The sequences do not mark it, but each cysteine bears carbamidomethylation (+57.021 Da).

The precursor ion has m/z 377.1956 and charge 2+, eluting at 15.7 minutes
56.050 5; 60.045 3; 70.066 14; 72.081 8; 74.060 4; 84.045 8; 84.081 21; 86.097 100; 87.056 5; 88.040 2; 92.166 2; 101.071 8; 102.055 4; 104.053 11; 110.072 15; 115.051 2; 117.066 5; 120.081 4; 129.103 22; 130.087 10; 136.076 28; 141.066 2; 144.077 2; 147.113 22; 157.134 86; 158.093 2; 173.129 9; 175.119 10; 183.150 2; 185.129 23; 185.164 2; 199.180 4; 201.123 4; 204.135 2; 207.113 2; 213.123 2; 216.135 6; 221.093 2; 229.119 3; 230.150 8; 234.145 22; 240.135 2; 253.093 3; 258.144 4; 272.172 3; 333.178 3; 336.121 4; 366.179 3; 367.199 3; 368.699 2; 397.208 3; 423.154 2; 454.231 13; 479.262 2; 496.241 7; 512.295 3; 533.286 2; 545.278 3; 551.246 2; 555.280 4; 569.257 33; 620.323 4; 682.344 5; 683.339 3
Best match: ALDGYSK
Conf.: firm
Error: +8.2 ppm | Bonds covered: 6 of 6 | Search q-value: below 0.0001 | Order not shown by the fragments: none
Labelled peaks:
56.050 5 ?; 60.045 3 immonium S; 70.066 14 ?; 72.081 8 ?; 74.060 4 ?; 84.045 8 ?; 84.081 21 immonium K-NH3; 86.097 100 immonium L/I; 87.056 5 ?; 88.040 2 immonium D; 92.166 2 ?; 101.071 8 ?; 102.055 4 ?; 104.053 11 ?; 110.072 15 ?; 115.051 2 ?; 117.066 5 ?; 120.081 4 ?; 129.103 22 y1-H2O+; 130.087 10 y1-NH3+; 136.076 28 immonium Y; 141.066 2 ?; 144.077 2 ?; 147.113 22 y1+; 157.134 86 a2+; 158.093 2 ?; 173.129 9 ?; 175.119 10 ?; 183.150 2 ?; 185.129 23 b2+; 185.164 2 ?; 199.180 4 ?; 201.123 4 int(LD-CO); 204.135 2 ?; 207.113 2 ?; 213.123 2 ?; 216.135 6 y2-H2O+; 221.093 2 int(GY); 229.119 3 int(LD); 230.150 8 ?; 234.145 22 y2+; 240.135 2 ?; 253.093 3 ?; 258.144 4 ?; 272.172 3 ?; 333.178 3 ?; 336.121 4 int(DGY); 366.179 3 ?; 367.199 3 ?; 368.699 2 ?; 397.208 3 y3+; 423.154 2 int(DGYS); 454.231 13 y4+; 479.262 2 ?; 496.241 7 ?; 512.295 3 ?; 533.286 2 ?; 545.278 3 ?; 551.246 2 y5-H2O+; 555.280 4 ?; 569.257 33 y5+; 620.323 4 ?; 682.344 5 y6+; 683.339 3 ?

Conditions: This one is from Mus musculus. The proteins were cleaved with trypsin. Recorded with HCD fragmentation (instrument: Q Exactive).